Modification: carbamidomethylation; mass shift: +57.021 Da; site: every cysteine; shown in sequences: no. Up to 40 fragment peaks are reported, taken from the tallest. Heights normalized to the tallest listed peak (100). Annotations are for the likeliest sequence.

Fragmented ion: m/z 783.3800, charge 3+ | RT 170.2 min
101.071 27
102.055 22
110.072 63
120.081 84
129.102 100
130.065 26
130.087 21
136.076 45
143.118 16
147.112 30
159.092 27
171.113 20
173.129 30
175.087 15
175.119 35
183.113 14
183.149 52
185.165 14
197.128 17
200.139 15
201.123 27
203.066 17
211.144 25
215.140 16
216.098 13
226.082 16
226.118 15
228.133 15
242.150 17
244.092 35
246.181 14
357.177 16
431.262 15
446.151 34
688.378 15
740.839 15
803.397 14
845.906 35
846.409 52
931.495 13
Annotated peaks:
147.112	y1+
246.181	y2+
431.262	y4+
688.378	y6+
803.397	y7+
931.495	y8+
740.839	y13++
845.906	y15++
203.066	b2+
446.151	b4+
129.102	y1-H2O+
130.087	y1-NH3+
357.177	int(NEL)
101.071	immonium Q
102.055	immonium E
159.092	immonium W
846.409	y15++ iso1
Putative IDs:
  DSNELVPLSEDSMKDAWGQVK (prob. 90%)
Chemical formula: C100H158N26O37S; Explained intensity: 43%; Source protein: Neutrophil cytosol factor 2 (NCF2, P19878); Species: Homo sapiens; Precursor neutral mass: 2347.118 Da

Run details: organism=Homo sapiens. Experimental condition: material: peripheral blood mononuclear cells; treatment: inflammatory stimulation plus dexamethasone; extract: cytoplasmic proteins. The digest was prepared with trypsin. Note that fragmentation was by HCD.